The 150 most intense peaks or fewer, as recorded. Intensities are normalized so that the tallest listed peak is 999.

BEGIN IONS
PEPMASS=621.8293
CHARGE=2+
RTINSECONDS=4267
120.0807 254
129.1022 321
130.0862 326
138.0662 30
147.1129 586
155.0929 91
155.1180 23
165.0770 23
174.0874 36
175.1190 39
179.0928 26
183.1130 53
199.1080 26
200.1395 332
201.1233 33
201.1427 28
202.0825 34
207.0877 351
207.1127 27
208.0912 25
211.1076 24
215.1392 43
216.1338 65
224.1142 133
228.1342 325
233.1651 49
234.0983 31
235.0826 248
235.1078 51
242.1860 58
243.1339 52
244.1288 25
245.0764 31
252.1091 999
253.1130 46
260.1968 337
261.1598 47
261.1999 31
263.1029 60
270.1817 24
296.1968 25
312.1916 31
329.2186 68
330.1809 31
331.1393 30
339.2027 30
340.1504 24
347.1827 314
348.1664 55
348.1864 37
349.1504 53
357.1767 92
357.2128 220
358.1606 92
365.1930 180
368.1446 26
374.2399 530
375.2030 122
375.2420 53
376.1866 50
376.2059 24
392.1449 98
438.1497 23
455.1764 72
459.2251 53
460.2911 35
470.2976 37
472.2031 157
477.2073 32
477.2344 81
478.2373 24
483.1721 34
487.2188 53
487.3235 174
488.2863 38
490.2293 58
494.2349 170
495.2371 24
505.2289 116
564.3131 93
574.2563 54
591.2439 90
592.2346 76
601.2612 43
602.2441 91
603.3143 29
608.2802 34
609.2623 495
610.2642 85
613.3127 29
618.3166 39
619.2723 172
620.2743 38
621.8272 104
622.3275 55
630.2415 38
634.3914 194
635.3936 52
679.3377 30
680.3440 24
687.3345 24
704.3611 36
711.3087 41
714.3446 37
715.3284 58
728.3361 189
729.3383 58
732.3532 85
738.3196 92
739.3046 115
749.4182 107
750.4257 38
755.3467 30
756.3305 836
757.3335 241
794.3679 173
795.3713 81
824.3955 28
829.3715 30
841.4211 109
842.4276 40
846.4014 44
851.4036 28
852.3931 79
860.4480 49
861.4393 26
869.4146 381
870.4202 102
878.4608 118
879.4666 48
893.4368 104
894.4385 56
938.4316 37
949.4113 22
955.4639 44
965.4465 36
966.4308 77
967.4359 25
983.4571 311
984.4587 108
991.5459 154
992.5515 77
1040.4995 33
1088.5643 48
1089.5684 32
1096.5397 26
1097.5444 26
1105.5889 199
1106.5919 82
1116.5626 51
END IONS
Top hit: HNLQ[+0.9840]DFINIK
Confidence in the match: 99%
Modified residues: deamidation on Q4; Precursor mass error: +2.9 ppm; Explained intensity: 78%; Neutral mass: 1241.644 Da; Residues whose order the peaks leave open: none
Peak annotations:
imm F 120.08
y1-H2O 129.10
y1-NH3 130.09
y1 147.11
internal NL-CO 200.14
internal NL-CO isotope 201.14
internal LQ[+0.9840]-CO 215.14
a2 224.11
internal NL 228.13
internal FI-CO 233.17
b2-H2O 234.10
b2-NH3 235.08
internal DF-CO 235.11
y2-H2O 242.19
internal LQ[+0.9840] 243.13
internal Q[+0.9840]D 245.08
b2 252.11
b2 isotope 253.11
y2 260.20
internal FI 261.16
y2 isotope 261.20
internal DF 263.10
b3-H2O 347.18
b3-NH3 348.17
b3-H2O isotope 348.19
internal NLQ[+0.9840] 357.18
y3-NH3 357.21
internal LQ[+0.9840]D 358.16
b3 365.19
y3 374.24
internal FIN 375.20
y3 isotope 375.24
internal DFI 376.19
internal FIN isotope 376.21
internal Q[+0.9840]DF 392.14
y4-NH3 470.30
internal NLQ[+0.9840]D 472.20
b4-NH3 477.21
y4 487.32
internal FINI 488.29
internal DFIN 490.23
b4 494.23
b4 isotope 495.24
internal LQ[+0.9840]DF 505.23
b5-NH3 592.23
b5 609.26
b5 isotope 610.26
precursor-NH3^2 613.31
precursor^2 621.83
precursor^2 isotope 622.33
y5 634.39
y5 isotope 635.39
a6 728.34
a6 isotope 729.34
b6-H2O 738.32
b6-NH3 739.30
y6 749.42
y6 isotope 750.43
b6 756.33
b6 isotope 757.33
a7 841.42
a7 isotope 842.43
b7-H2O 851.40
b7-NH3 852.39
y7-H2O 860.45
y7-NH3 861.44
b7 869.41
b7 isotope 870.42
y7 878.46
y7 isotope 879.47
a8 955.46
b8-H2O 965.45
b8-NH3 966.43
b8-NH3 isotope 967.44
b8 983.46
b8 isotope 984.46
y8 991.55
y8 isotope 992.55
y9-NH3 1088.56
y9-NH3 isotope 1089.57
b9 1096.54
b9 isotope 1097.54
y9 1105.59
y9 isotope 1106.59

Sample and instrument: This one is from Homo sapiens. Sample conditions: clinical group: histologically normal; time: fetal; material: brain; extract: basic reversed-phase peptide fractionation; method: basic reversed-phase fractionation, LTQ Orbitrap Elite; fraction: 16. Cleavage enzyme: trypsin. Fragmentation used: HCD.